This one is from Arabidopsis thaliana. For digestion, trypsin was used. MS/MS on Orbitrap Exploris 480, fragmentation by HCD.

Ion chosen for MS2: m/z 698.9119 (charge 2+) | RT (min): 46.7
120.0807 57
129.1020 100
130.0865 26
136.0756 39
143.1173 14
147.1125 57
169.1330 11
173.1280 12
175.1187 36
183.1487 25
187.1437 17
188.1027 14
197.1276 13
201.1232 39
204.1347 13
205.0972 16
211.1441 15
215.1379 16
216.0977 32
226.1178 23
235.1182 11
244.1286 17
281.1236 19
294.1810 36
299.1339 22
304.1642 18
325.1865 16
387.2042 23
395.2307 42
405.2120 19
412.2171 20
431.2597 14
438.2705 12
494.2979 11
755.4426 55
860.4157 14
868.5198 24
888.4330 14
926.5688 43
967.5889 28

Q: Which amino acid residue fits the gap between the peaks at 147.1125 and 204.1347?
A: The gap equals 57.0222 and corresponds to glycine (G), which has a residue mass of 57.0215.

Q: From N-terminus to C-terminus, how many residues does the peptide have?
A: Peptide length = 13 residues.

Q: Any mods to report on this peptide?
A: Negative.

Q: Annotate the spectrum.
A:
mz,ion
129.1020,y1-H2O
130.0865,y1-NH3
147.1125,y1
188.1027,a2
204.1347,y2
216.0977,b2
299.1339,b3-H2O
325.1865,PVQ internal
412.2171,b4-H2O
431.2597,y4
438.2705,LPVQ internal
755.4426,y7
868.5198,y8
967.5889,y9

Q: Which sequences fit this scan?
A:
  NTTIVLPVQINGK [99%]